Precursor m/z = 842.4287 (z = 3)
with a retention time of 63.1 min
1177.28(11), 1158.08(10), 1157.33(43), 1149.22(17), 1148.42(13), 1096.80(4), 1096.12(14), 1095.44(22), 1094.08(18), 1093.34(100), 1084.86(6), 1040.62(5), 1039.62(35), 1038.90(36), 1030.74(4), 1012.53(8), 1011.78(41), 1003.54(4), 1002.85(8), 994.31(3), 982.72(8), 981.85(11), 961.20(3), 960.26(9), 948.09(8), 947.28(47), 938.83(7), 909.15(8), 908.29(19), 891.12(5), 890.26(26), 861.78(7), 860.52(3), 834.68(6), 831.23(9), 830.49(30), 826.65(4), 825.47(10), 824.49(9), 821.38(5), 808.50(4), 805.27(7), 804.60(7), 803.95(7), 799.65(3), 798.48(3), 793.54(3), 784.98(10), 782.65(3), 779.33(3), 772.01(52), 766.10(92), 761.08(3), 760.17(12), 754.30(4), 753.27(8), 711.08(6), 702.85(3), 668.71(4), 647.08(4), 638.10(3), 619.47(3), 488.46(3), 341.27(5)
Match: LVQYENGDWQMLVDSKPYVIK
Match confidence: 99%
Intensity explained: 38%; Observed mass: 2524.264 Da
Fragment ions: 619.47 is y5, 834.68 is y7, 647.08 is y11++, 711.08 is y12++, 803.95 is y13++, 947.28 is y16++, 1011.78 is y17++, 1093.34 is y18++, 1157.33 is y19++, 772.01 is y19+++, 890.26 is y15++ or b15++

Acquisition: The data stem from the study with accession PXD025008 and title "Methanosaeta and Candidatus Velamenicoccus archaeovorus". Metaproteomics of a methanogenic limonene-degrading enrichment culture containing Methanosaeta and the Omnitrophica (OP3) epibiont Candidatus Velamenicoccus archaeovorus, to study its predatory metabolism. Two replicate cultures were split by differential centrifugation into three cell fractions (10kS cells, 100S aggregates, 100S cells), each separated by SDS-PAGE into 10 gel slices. Sample details: run type: fraction series; organism: Methanosaeta and Candidatus Velamenicoccus archaeovorus (enrichment culture); material: cells; medium: methanogenic medium with limonene as carbon source; extract: 10 000 S pellet (10kS cells); fraction: gel slice 02. Proteins were cut into peptides with trypsin. The mass spectrometer used was LTQ Orbitrap Velos, with CID as the fragmentation method. MS2 resolution: low (0.5 m/z tolerance).